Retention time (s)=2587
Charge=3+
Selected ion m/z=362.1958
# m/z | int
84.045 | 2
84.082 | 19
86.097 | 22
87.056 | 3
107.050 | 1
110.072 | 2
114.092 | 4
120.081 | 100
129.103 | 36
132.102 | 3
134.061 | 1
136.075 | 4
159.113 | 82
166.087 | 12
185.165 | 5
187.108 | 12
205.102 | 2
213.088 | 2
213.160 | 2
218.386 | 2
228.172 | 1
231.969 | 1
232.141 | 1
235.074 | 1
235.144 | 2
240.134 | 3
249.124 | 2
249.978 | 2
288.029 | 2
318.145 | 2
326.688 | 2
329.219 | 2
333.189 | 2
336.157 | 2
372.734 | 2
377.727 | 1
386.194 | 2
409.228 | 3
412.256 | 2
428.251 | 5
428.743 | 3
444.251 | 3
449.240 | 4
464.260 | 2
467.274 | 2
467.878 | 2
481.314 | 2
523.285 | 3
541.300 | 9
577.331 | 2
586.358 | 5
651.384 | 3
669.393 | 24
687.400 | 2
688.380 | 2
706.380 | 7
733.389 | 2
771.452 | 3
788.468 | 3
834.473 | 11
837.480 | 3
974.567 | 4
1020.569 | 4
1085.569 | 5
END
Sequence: SVKEKISM[+15.9949]F [0.65]
Measured neutral mass: 1083.566 Da
Peak labels: immonium E-H2O = 84.045 | immonium K-NH3 = 84.082 | immonium L/I = 86.097 | immonium F = 120.081 | a2 = 159.113 | y1 = 166.087 | b2 = 187.108 | int VK = 228.172 | int SM[+15.9949] = 235.074 | y2-CH4SO = 249.124 | int KIS = 329.219 | y3-CH4SO = 336.157 | b7-H2O²⁺ = 377.727 | b4 = 444.251 | y4-CH4SO = 449.240 | y5-CH4SO = 577.331 | y6-CH4SO = 706.380 | y7-CH4SO = 834.473

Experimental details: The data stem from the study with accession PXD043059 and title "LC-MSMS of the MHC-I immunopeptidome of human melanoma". Derived from Homo sapiens. Conditions of this sample: extract: MHC class I immunoprecipitated peptides. No protease was added before measurement. Measurements were performed with orbitrap as the instrument.